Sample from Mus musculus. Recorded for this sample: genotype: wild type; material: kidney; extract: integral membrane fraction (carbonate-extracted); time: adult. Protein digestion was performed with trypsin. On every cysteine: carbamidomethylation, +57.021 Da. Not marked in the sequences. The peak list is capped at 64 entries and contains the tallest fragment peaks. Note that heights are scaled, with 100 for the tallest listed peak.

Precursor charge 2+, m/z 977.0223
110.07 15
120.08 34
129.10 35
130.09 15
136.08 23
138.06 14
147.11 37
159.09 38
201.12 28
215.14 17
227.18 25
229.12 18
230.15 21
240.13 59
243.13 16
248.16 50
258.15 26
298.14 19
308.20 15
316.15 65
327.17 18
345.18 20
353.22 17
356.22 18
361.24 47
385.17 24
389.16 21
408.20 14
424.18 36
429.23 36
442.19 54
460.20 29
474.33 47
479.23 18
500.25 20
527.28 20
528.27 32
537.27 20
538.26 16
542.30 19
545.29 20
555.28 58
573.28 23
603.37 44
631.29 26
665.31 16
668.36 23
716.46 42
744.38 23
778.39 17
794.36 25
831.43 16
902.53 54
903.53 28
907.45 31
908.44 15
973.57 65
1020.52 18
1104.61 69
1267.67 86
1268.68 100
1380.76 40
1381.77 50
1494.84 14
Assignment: GSISDLLYMAWLEILTK
Match probability: 99%
Lower-ranked matches: nothing close
Modified residues: none | Molecular formula: C91H145N19O26S | Calculated mass: 1952.0329 Da | Explained intensity: 73% | Cleavages seen: 14 of 16 | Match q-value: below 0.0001 | From protein: Solute carrier family 12 member 1 (Slc12a1, P55014) | Location: 1059-1075 | Measured neutral mass: 1952.030 Da
Fragment matches:
129.10  y1-H2O
130.09  y1-NH3
136.08  imm(Y)
147.11  y1
159.09  imm(W)
201.12  internal-SI
215.14  internal-LT
227.18  internal-LL
229.12  internal-DL
230.15  a3
240.13  b3-H2O
243.13  internal-LE
248.16  y2
258.15  b3
298.14  internal-ISD-H2O
316.15  internal-ISD
327.17  b4-H2O
345.18  b4
356.22  internal-LEI
361.24  y3
389.16  internal-MAW
442.19  b5-H2O
460.20  b5
474.33  y4
500.25  internal-AWLE
542.30  internal-WLEI
545.29  a6
555.28  b6-H2O
573.28  b6
603.37  y5
668.36  b7-H2O
716.46  y6
902.53  y7
973.57  y8
1104.61  y9
1267.67  y10
1268.68  y10+i
1380.76  y11
1381.77  y11+i